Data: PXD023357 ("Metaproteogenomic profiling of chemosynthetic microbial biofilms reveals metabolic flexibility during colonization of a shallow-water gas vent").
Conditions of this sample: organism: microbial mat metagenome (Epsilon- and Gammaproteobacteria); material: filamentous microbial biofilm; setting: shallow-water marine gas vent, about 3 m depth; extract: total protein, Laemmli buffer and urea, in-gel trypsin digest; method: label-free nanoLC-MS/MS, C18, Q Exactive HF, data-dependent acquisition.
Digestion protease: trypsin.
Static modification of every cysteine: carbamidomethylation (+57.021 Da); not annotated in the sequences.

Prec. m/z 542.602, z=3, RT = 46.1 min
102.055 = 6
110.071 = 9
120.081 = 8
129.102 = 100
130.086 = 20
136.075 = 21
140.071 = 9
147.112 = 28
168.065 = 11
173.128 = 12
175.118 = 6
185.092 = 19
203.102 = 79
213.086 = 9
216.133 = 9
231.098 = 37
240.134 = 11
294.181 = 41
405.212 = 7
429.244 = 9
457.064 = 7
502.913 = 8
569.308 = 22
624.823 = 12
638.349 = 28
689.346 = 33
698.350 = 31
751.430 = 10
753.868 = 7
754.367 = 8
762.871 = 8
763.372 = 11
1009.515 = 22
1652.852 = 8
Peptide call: TEEEKEEISKEFK, 99%
Modifications: none; Elemental formula: C70H112N16O28; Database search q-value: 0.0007; Order not shown by the fragments: S9-E11
Assignments: 129.102: y(1)-H2O+; 203.102: a(2)+; 294.181: y(2)+; 231.098: b(2)+; 689.346: y(11)-H2O++; 698.350: y(11)++; 638.349: y(5)+; 147.112: y(1)+; 569.308: y(9)++; 1009.515: y(8)+; 130.086: y(1)-NH3+; 624.823: y(10)-H2O++; 763.372: y(12)++ M+1; 751.430: y(6)+; 216.133: internal-SK; 213.086: b(2)-H2O+; 754.367: y(12)-NH3++; 120.081: immonium F; 762.871: y(12)++; 405.212: y(3)-H2O+; 753.868: y(12)-H2O++; 102.055: immonium E